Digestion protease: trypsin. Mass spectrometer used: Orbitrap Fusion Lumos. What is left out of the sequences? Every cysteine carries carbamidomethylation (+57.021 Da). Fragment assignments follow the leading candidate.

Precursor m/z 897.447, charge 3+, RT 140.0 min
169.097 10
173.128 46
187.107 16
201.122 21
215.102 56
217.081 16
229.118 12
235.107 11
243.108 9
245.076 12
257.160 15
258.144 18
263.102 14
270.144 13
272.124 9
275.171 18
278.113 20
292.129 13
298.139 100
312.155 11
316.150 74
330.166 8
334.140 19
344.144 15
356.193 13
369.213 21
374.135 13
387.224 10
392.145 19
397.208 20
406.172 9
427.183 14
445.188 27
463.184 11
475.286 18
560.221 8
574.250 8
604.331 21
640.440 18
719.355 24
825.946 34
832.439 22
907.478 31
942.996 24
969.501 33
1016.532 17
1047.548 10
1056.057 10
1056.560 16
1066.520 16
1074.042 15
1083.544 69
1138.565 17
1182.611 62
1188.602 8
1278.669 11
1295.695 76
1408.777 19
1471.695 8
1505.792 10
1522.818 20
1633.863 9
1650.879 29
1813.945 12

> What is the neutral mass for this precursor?
Applying (m/z − 1.00728) × 3 yields 2689.319 Da.

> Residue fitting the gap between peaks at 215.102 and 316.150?
Difference 101.048, in line with threonine (T) (residue mass 101.048).

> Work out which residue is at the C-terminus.
The residue is lysine (K).

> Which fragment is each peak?
275.17 is y2 +QK, 475.29 is y4 +SL, 604.33 is y5 +E, 719.36 is y6 +D, 832.44 is y7 +L, 969.50 is y8 +H, 1083.54 is y9 +N, 1182.61 is y10 +V, 1295.70 is y11 +L, 1408.78 is y12 +I, 1522.82 is y13 +N, 1650.88 is y15 +GA, 825.95 is y15^2, 1813.95 is y16 +Y, 907.48 is y16^2, 943.00 is y17^2 +A, 1016.53 is y18^2 +F, 1074.04 is y19^2 +D, 1138.57 is y20^2 +E, 215.10 is b2 +VD, 316.15 is b3 +T, 257.16 is y2-H2O, 258.14 is y2-NH3, 1066.52 is y9-NH3, 1278.67 is y11-NH3, 1505.79 is y13-NH3, 1633.86 is y15-NH3, 298.14 is b3-H2O, 397.21 is b4-H2O, 187.11 is a2, 173.13 is int(TV-CO), 201.12 is int(TV), 217.08 is int(DT), 229.12 is int(VE), 235.11 is int(AY), 243.11 is int(GAN), 245.08 is int(ED), 263.10 is int(DF), 292.13 is int(AYG), 312.16 is int(TVE-H2O), 330.17 is int(TVE), 334.14 is int(DFA), 344.14 is int(VED), 356.19 is int(GANI), 374.14 is int(EDF-H2O), 392.15 is int(EDF), 406.17 is int(YGAN), 463.18 is int(EDFA)

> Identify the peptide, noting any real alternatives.
VDTVEDFAYGANILVNHLDESLQK, probability 0.99